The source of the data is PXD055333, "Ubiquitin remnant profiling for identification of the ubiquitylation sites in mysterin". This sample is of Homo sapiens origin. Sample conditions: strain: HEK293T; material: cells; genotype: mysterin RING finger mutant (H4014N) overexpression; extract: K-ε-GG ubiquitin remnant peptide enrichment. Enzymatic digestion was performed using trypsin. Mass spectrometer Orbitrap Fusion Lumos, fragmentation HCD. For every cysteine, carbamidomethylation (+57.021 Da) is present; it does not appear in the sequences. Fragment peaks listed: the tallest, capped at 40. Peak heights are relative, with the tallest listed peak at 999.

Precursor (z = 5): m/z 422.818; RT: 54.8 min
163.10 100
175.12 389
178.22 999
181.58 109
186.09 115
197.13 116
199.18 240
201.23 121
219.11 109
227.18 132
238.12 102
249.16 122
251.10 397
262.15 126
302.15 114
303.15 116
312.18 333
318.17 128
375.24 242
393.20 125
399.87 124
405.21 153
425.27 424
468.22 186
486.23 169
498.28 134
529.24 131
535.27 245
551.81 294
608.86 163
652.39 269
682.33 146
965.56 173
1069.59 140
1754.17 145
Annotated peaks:
175.12: y1
312.18: y2
425.27: y3
652.39: y5
965.56: y7
551.81: y8++
486.23: b5
468.22: b5-H2O
Best candidate: QTAQGMDYLHAK(+114.04)NIIHR
Confidence in the match: fairly high
PTMs: a diglycine remnant of ubiquitin on K12
Formula: C90H144N30O27S
Monoisotopic mass: 2109.0538 Da
Explained intensity: 31%
Bond coverage: 7 of 16
Stretches of unproven order: Q1-G5, M6-L9, A11-K12, N13-I14